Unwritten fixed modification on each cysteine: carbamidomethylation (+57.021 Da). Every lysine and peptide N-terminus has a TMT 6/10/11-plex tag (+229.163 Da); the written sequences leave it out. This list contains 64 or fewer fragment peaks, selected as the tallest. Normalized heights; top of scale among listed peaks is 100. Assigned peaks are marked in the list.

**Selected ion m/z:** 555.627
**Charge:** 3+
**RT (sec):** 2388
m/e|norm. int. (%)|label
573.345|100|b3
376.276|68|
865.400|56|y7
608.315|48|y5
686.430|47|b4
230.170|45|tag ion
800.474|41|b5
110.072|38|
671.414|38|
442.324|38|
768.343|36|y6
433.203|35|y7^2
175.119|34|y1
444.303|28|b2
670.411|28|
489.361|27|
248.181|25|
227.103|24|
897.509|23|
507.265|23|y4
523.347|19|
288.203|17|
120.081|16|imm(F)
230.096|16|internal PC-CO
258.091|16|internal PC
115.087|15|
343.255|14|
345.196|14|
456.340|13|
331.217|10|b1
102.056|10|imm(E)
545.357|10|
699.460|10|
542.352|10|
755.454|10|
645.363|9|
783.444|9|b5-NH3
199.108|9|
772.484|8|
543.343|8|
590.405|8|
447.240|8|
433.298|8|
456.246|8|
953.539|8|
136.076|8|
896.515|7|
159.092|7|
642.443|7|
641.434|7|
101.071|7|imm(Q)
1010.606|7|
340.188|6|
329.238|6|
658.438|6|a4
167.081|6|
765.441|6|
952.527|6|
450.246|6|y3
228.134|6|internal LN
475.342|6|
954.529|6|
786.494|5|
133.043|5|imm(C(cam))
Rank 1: TLELNPCTGFQR (near certain, 99%)
Modifications: only the fixed ones; Elemental formula: C69[13C]4H118N19[15N]O22S; Theoretical neutral mass: 1663.8555 Da; Cleavages seen: 10 of 11; Observed mass: 1663.859 Da; Stretches of unproven order: F10-Q11

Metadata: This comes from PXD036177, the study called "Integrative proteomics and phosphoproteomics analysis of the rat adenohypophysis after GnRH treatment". Sample: Rattus norvegicus. Proteolysis was carried out with trypsin. How were the spectra acquired? On Q Exactive HF, using HCD.